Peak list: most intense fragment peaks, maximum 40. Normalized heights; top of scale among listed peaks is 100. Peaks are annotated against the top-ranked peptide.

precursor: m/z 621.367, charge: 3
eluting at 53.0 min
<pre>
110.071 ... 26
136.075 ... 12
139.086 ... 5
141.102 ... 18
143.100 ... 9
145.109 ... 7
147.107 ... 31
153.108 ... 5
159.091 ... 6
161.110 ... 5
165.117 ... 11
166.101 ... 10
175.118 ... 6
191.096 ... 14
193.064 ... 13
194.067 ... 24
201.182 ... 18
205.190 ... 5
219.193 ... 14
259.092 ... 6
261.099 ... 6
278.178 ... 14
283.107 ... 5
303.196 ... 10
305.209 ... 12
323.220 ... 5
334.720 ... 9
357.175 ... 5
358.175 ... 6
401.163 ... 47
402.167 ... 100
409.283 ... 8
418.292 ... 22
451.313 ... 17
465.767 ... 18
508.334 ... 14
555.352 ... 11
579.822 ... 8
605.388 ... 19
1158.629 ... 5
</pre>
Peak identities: Imm-H at 110.071; b2++ at 278.178; y3++ at 303.196; tag ion at 305.209; b3++ at 334.720; b1 at 418.292; y1 at 451.313; b5++ at 465.767; y2 at 508.334; b2 at 555.352; b7++ at 579.822; y3 at 605.388; b7 at 1158.629
Rank 1: [iTRAQ8plex]-IHLFDIDVPGK[iTRAQ8plex] (very strong, 99%)
Molecular formula: C73[13C]14H140N20[15N]2O22 | Share of listed intensity explained: 32% | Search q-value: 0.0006 | Neutral mass: 1861.079 Da | Stretches of unproven order: F4-D5, I6-D7

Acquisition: Digestion enzyme: trypsin. Mass spectrometer used: Q Exactive.